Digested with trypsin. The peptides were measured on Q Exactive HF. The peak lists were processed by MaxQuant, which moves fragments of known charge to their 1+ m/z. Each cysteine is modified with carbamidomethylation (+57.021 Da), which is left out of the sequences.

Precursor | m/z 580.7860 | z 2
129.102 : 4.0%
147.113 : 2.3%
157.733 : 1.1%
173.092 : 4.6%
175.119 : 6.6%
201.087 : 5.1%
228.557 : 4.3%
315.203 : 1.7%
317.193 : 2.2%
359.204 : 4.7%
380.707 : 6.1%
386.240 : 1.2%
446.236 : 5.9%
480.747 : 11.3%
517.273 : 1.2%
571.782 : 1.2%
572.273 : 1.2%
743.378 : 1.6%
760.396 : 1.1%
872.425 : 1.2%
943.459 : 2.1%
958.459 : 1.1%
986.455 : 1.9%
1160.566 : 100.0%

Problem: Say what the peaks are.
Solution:
- y1 +R, 175.119
- y3 +AA, 317.193
- y4 +E, 446.236
- y5 +A, 517.273
- y7^2 +SR, 380.707
- y9^2 +AE, 480.747
- b2 +AE, 201.087
- b10, 986.455
- y7-NH3, 743.378
- y8-NH3, 872.425
- y9-NH3, 943.459
- a2, 173.092
- a10, 958.459
- precursor-H2O^2, 571.782
- precursor-NH3^2, 572.273
- precursor, 1160.566

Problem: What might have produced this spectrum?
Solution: AEAESRAEAAR
Reliability: high, 99%
Other candidates: nothing close

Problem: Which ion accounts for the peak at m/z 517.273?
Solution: The peak at m/z 517.273 comes from y5, that is, the last 5 residues (AEAAR), charge 1+.

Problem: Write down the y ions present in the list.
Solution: y1, y3, y4, y5, y7 and y9.

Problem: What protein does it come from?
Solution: Major vault protein (Mvp, Q9EQK5), residues 724 to 734.